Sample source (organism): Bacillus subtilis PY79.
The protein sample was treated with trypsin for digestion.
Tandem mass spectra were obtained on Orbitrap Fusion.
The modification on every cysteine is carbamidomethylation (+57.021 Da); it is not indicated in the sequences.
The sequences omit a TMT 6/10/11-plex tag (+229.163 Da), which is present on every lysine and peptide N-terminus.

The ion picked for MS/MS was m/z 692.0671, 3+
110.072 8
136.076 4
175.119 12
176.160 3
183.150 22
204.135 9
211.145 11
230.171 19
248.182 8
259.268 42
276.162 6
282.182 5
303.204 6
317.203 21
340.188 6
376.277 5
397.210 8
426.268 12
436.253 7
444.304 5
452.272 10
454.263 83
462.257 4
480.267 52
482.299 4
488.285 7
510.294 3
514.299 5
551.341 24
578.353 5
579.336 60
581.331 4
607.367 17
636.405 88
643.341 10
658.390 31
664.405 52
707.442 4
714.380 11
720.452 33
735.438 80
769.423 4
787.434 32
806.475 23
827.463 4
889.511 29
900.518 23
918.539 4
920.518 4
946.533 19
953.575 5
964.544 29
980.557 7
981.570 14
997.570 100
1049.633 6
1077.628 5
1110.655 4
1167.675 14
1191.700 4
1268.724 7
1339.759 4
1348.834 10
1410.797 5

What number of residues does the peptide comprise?
Residue count: 18.

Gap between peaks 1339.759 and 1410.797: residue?
The match is alanine (A): gap 71.038, residue mass 71.037.

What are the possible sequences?
SHPLAATGLPLEGIALER
Confidence: 99%
Runners-up: none

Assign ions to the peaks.
ion	m/z
Imm-H	110.072
y1	175.119
int(PL-CO)	183.150
int(PL)	211.145
cleaved tag	230.171
b3^2	276.162
int(PLA)	282.182
b1	317.203
int(PLE)	340.188
int(PLEG)	397.210
a2	426.268
b2-H2O	436.253
b2	454.263
y4	488.285
int(PLEGI)	510.294
int(PLEGIA)	581.331
a4	636.405
y6	658.390
b4	664.405
a5	707.442
b5	735.438
y7-H2O	769.423
y7	787.434
b6	806.475
b7-H2O	889.511
y8	900.518
b8-H2O	946.533
b8	964.544
y9	997.570
a9	1049.633
b9	1077.628
y10	1110.655
y11	1167.675
y12	1268.724
y13	1339.759
y14	1410.797

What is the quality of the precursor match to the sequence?
The m/z should be 692.0668 in theory, so the error is +0.5 ppm.

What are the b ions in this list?
b1, b2, b3, b4, b5, b6, b8 and b9.

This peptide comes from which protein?
Nucleotide-binding protein YvcJ (yvcJ, O06973), residues 114 to 131.